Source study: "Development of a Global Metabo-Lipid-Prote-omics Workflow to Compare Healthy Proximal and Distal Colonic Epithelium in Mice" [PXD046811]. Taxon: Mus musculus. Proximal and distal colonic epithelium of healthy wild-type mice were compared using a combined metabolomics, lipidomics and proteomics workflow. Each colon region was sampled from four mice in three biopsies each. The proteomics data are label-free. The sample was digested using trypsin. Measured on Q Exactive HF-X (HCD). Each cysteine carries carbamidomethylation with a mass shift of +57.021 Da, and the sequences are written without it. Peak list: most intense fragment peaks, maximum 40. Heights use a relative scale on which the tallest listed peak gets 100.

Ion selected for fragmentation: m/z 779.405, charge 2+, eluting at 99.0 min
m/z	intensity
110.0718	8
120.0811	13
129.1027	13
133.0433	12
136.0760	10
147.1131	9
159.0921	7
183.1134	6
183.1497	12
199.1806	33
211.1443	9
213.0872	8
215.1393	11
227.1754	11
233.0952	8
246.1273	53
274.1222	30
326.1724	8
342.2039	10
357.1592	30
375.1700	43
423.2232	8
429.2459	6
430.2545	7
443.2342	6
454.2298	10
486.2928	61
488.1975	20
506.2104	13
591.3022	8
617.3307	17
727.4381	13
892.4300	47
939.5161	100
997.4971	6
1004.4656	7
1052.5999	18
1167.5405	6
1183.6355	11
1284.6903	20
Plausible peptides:
1. CLTMLPDLQPLEK (confidence 0.99)
Modifications: only the fixed ones
Molecular formula: C68H116N16O21S2
Monoisotopic mass: 1556.7942 Da
Bonds covered: 7 of 12
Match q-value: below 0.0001
Organism: Mus musculus
Measured neutral mass: 1556.795 Da
Order taken from the database: C1-L2, P6-D7, L8-Q9, P10-E12
Peaks accounted for: 147.1131 is y1 | 486.2928 is y4 | 727.4381 is y6 | 939.5161 is y8 | 1052.5999 is y9 | 1183.6355 is y10 | 1284.6903 is y11 | 274.1222 is b2 | 375.1700 is b3 | 506.2104 is b4 | 129.1027 is y1-H2O | 357.1592 is b3-H2O | 488.1975 is b4-H2O | 133.0433 is a1 | 246.1273 is a2 | 183.1497 is internal LP-CO | 211.1443 is internal LP | 213.0872 is internal PD | 215.1393 is internal LT | 233.0952 is internal TM | 326.1724 is internal LPD | 443.2342 is internal TMLP | 454.2298 is internal PDLQ